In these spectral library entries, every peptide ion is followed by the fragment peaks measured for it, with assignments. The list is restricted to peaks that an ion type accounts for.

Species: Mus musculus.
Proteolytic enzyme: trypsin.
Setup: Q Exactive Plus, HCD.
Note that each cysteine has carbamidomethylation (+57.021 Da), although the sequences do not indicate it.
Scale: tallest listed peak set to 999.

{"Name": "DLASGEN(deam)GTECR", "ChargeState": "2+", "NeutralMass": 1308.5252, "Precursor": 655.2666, "mzs": [102.055,175.118,201.123,229.117,300.155,335.147,622.257,737.285,923.346,1010.381,1081.408], "intensities": [152,401,999,788,178,155,389,527,341,513,221], "ion": ["Imm-E","y1","a2","b2","b3","y2","y5","y6","y8","y9","y10"]}
Estimated confidence: 0.99

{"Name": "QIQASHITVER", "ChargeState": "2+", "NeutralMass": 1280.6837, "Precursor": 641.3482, "mzs": [101.071,102.055,110.071,175.118,183.113,201.123,214.154,224.138,242.149,352.198,353.181,504.277,511.774,512.265,617.360,632.343,632.839,754.418,841.450,912.489,1040.543], "intensities": [407,270,289,771,177,234,859,263,255,172,434,570,185,342,346,751,999,454,617,716,962], "ion": ["a1","Imm-E","Imm-H","y1","int(TV-H2O)","int(TV)","a2","b2-H2O","b2","b3-H2O","b3-NH3","y4","y9-H2O²⁺","y9-NH3²⁺","y5","parent-H2O²⁺","parent-NH3²⁺","y6","y7","y8","y9"]}
Estimated confidence: 0.99

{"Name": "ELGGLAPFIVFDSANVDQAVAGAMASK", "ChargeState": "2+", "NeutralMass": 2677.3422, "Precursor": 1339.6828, "mzs": [215.138,217.133,228.134,245.128,299.171,305.182,339.166,358.212,436.221,452.249,457.281,470.258,513.305,523.287,541.297,564.280,635.316,719.376,734.385,805.419,933.478,1048.504,1147.576,1261.615,1332.661,1419.689,1534.714,1681.785,1780.850,1893.937,2138.057], "intensities": [227,239,333,704,235,225,469,667,305,415,322,191,300,352,290,562,999,247,361,310,391,636,256,378,316,509,481,938,742,209,701], "ion": ["a2","int(PF-CO)","int(LGG)","int(PF)","int(QAV)","y3","b4-H2O","int(PFI)","y4","b5-H2O","int(PFIV)","b5","a6","b6-H2O","b6","y6","y7","int(PFIVFD)","y8","y9","y10","y11","y12","y13","y14","y15","y16","y17","y18","y19","y21"]}
Estimated confidence: 0.99